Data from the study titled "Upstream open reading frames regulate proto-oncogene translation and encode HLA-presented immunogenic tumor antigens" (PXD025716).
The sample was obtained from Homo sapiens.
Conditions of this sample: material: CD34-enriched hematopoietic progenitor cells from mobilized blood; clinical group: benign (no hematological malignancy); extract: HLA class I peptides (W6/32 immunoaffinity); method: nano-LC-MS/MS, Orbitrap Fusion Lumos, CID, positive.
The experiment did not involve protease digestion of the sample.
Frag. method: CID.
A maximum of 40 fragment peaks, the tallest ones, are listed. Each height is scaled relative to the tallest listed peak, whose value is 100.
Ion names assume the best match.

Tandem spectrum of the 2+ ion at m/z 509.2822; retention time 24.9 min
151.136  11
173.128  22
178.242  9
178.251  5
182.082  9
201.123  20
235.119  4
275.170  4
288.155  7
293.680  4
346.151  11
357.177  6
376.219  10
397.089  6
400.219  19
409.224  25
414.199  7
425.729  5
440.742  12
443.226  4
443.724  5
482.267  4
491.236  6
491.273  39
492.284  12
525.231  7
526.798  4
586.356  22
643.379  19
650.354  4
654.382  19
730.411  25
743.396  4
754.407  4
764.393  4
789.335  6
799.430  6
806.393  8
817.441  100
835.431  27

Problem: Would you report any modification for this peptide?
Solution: No.

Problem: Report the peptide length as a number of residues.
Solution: Its length is 10 residues.

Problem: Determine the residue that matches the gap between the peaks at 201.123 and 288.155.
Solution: The separation is 87.032, consistent with serine (S) at residue mass 87.032.

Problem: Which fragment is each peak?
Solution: 275.170 y(2) +QK; 376.219 y(3) +T; 586.356 y(5) +PL; 293.680 y(5)^2; 643.379 y(6) +G; 730.411 y(7) +S; 817.441 y(8) +S; 409.224 y(8)^2; 201.123 b(2) +SL; 288.155 b(3) +S; 743.396 b(8); 799.430 y(8)-H2O; 400.219 y(8)-H2O^2; 357.177 b(4)-H2O; 414.199 b(5)-H2O; 173.128 a(2)

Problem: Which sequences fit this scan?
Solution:
1. SLSSGPLTQK (firm)